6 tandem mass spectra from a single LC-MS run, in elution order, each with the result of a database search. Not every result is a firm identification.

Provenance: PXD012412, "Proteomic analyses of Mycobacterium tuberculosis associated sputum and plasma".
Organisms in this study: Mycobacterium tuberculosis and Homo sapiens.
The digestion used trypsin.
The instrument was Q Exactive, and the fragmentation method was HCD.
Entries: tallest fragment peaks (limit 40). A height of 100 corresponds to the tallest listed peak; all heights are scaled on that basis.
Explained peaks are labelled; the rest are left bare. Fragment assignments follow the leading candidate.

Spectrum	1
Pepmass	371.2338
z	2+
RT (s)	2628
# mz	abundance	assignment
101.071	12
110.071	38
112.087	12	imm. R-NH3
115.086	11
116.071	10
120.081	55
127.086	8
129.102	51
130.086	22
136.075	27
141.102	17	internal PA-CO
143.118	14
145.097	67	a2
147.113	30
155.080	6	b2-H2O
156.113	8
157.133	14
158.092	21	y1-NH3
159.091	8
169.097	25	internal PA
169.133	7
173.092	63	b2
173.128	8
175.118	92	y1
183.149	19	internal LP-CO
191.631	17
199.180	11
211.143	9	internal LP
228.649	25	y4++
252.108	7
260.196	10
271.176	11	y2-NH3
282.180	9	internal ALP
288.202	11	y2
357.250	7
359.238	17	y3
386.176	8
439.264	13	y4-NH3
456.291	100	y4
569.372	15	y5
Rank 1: TALPALR
How sure: 0.99
PTMs: none; Protein's organism: Homo sapiens; Neutral mass: 740.453 Da

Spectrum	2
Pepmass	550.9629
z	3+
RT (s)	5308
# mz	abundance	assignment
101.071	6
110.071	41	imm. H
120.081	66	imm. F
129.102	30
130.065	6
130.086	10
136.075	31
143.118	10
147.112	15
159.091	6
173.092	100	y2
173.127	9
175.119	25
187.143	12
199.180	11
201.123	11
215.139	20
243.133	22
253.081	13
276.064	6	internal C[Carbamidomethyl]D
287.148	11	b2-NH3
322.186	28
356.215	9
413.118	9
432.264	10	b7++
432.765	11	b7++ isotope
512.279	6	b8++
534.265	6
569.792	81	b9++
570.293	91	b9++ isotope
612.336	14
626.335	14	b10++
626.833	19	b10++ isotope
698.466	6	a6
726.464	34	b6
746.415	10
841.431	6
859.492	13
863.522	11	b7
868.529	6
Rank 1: FRVPLLHC[Carbamidomethyl]DLINPG
How sure: 0.90
PTMs: carbamidomethylation on C8; Protein's organism: Homo sapiens; Neutral mass: 1649.867 Da

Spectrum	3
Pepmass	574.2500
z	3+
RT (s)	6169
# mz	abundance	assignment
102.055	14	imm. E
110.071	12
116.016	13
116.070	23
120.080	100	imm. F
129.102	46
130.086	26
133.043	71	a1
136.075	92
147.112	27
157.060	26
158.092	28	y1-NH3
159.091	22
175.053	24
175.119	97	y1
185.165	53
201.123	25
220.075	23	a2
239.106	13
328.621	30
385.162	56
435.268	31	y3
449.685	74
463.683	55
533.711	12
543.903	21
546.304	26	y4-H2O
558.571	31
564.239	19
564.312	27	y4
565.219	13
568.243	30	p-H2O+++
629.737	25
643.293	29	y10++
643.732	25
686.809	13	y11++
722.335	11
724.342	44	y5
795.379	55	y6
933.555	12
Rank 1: C[Carbamidomethyl]STSPLLEAC[Carbamidomethyl]EFLR plus a potassium ion in place of a proton (+37.956 Da), site not determined
How sure: 0.90
Protein's organism: Homo sapiens; Neutral mass: 1719.728 Da

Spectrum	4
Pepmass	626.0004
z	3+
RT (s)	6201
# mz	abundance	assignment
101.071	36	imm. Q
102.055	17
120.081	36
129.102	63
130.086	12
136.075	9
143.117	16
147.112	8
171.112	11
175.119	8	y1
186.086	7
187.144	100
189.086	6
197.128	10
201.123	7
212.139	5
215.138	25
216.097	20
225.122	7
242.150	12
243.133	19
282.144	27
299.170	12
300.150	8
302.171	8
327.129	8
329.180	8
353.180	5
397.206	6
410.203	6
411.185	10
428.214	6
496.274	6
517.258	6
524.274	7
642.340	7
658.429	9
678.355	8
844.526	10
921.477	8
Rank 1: TQLGVASIDLM[Oxidation]LLDVDR as its M+1 isotope
How sure: 0.20
Alternative assignments: VTLTC[Carbamidomethyl]VAPLSGVDFQLR (prob. 0.15)
Another sequence also explains some of the peaks.
Neutral mass: 1874.979 Da (M+1 peak)

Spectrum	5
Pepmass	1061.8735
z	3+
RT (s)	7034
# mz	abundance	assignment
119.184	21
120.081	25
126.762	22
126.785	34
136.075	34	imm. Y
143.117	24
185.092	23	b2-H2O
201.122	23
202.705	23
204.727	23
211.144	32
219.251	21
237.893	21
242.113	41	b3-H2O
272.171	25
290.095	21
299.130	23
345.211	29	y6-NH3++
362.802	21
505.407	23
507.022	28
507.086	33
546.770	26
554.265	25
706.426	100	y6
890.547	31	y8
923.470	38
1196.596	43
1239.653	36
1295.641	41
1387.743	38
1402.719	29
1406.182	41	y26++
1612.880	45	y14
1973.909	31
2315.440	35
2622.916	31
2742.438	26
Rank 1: TTGIVMDSGDGVTHTVPIYEGYALPHAILR
How sure: 0.30
Alternative assignments: ENIFSLEKMEC[Carbamidomethyl]KTPAVLVLQVWDFER as its M+2 isotope (prob. 0.10)
Another sequence also explains some of the peaks.
Neutral mass: 3182.599 Da

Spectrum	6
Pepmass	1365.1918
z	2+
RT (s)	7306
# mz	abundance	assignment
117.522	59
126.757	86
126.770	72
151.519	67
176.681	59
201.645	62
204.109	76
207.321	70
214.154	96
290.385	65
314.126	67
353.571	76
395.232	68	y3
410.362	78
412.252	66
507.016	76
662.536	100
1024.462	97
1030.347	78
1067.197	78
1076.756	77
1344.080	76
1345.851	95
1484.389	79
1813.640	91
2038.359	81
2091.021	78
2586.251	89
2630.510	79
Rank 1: LDHIQ[Deamidated]EQLESKELERQNLETFK as its M+1 isotope
How sure: 0.15
Alternative assignments: LDHIQEQLESKELERQ[Deamidated]NLETFK as its M+1 isotope (prob. 0.15); LDHIQEQLESKELERQN[Deamidated]LETFK as its M+1 isotope (prob. 0.15); LDHIQEQ[Deamidated]LESKELERQNLETFK as its M+1 isotope (prob. 0.10)
Neutral mass: 2728.369 Da (M+1 peak)